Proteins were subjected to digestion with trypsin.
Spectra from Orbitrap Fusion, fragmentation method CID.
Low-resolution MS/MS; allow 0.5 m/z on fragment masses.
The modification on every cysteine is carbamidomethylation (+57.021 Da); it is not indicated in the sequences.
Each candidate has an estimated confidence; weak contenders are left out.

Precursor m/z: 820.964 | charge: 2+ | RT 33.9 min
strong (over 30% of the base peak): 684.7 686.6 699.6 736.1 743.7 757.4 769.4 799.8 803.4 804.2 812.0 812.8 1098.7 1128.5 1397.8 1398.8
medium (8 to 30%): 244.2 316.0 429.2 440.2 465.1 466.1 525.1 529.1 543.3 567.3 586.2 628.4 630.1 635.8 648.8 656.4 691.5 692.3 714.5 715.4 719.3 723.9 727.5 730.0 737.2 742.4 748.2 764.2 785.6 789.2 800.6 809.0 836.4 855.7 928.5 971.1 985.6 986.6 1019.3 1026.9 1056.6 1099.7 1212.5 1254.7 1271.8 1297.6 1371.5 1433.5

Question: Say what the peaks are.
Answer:
| m/z | ion |
|---|---|
| 244.2 | y2 +PK |
| 429.2 | y4 +GK |
| 714.5 | y6 +RE |
| 928.5 | y8 +VD |
| 465.1 | y8++ |
| 985.6 | y9 +G |
| 1098.7 | y10 +L |
| 686.6 | y13++ +TGD |
| 736.1 | y14++ +V |
| 543.3 | b6 |
| 656.4 | b7 +L |
| 1212.5 | b12 |
| 1397.8 | b14 +GK |
| 699.6 | b14++ |
| 748.2 | b15++ +P |
| 628.4 | a7 |
| 812.0 | precursor-H2O++ |
| 715.4 | y6 isotope |
| 986.6 | y9 isotope |
| 1099.7 | y10 isotope |
| 1398.8 | b14 isotope |

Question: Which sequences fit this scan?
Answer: GIVTGDLGVDREGKPK
Match probability: 99%

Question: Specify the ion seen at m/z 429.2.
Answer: Ion y4 is the peak at m/z 429.2: the last 4 residues (GKPK), charge 1+.

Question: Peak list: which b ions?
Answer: b6, b7, b12, b14 and b15.